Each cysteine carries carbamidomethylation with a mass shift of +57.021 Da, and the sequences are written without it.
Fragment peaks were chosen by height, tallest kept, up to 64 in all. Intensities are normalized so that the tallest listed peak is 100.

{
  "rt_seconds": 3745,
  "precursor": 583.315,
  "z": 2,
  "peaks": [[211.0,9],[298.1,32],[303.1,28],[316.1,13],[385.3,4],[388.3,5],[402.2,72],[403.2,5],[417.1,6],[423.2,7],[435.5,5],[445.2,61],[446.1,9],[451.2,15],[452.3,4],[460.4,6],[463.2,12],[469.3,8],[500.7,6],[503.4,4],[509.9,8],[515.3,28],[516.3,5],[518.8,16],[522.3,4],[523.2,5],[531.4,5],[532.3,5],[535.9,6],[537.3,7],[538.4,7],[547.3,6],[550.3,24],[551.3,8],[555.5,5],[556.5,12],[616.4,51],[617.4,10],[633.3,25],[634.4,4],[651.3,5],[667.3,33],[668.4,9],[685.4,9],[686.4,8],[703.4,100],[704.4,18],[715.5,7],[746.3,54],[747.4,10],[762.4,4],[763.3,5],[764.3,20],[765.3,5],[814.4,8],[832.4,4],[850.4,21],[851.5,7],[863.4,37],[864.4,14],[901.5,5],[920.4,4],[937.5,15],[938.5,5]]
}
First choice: (ac)-SVSFSTLVQR
Match probability: 0.99
Theoretical neutral mass: 1164.6139 Da
Cleavages seen: 8 of 9
Measured neutral mass: 1164.615 Da
Peak identities: y6 = 703.4, y3 = 402.2, b4-H2O = 445.2, b7-H2O = 746.3, y5 = 616.4, b8 = 863.4, b3-H2O = 298.1, y4 = 515.3, y2 = 303.1, b6-H2O = 633.3, b5 = 550.3, y7 = 850.4, b7 = 764.3, y6 13C = 704.4, y9(2+) = 518.8, y8 = 937.5, b8 13C = 864.4, b3 = 316.1, b4 = 463.2, b7-H2O 13C = 747.4, y5 13C = 617.4, b4-H2O 13C = 446.1, b2-H2O = 211.0, y6-H2O = 685.4, y9-H2O(2+) = 509.9, b5 13C = 551.3, y8(2+) = 469.3, y7 13C = 851.5, b7 13C = 765.3, b5-H2O = 532.3, y3 13C = 403.2, y8 13C = 938.5, y4 13C = 516.3, b6 = 651.3, b6-H2O 13C = 634.4, y8-NH3 = 920.4, y7-H2O = 832.4

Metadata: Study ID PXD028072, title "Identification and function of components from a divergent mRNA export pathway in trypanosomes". The sample is from Trypanosoma cruzi Dm28c. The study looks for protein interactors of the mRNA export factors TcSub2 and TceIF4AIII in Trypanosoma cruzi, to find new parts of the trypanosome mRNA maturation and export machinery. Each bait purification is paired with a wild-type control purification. The sample: strain: Dm28c; genotype: wild type. Enzyme: trypsin. The measurements were made on LTQ Orbitrap XL ETD. Fragment m/z values are accurate only to about 0.5.